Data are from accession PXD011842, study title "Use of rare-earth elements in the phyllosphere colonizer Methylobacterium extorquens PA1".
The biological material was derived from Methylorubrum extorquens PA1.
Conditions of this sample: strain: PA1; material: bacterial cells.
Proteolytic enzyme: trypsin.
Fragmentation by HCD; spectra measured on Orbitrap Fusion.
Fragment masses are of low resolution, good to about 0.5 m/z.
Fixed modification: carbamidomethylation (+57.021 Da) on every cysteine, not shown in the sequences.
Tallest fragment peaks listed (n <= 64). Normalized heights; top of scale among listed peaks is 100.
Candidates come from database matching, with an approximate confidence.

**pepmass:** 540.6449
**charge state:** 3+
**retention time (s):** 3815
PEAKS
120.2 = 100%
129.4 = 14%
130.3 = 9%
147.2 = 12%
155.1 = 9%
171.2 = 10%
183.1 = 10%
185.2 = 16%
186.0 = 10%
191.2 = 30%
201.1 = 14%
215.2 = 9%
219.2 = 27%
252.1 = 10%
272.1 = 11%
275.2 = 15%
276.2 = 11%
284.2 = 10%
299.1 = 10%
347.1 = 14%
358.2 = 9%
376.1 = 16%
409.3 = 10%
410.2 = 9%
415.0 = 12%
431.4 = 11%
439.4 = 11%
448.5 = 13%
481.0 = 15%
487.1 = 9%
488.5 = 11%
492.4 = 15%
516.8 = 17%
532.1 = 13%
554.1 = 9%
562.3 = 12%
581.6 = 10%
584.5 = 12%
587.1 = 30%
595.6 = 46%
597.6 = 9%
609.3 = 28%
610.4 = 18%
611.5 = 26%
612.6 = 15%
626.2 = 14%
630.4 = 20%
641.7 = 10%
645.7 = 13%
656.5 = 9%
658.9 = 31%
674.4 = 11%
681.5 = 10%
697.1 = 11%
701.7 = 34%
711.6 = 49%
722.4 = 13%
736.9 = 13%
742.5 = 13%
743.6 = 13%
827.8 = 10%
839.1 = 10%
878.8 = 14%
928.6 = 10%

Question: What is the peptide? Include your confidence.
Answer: {"FAIVCTNALLLEKK": "99%"}

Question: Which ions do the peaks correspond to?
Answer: y1 +K 147.2 | y2 +K 275.2 | y5 +LLE 630.4 | y6 +L 743.6 | y8 +NA 928.6 | y10^2 +CT 595.6 | y12^2 +IV 701.7 | y13^2 +A 736.9 | b2 +FA 219.2 | b4 +IV 431.4 | b8^2 439.4 | b2-H2O 201.1 | b6-H2O 674.4 | a2 191.2 | Imm-F 120.2

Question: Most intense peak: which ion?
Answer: The peak at m/z 120.2 comes from Imm-F, that is, the immonium ion of phenylalanine.

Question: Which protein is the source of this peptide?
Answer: Adenosyl-hopene transferase HpnH (hpnH, A0A1S1P3Y7), residues 102 to 115.

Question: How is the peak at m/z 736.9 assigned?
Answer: m/z 736.9 corresponds to y13^2, i.e. the last 13 residues (AIVCTNALLLEKK), charge 2+.

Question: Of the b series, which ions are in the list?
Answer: b2, b4 and b8.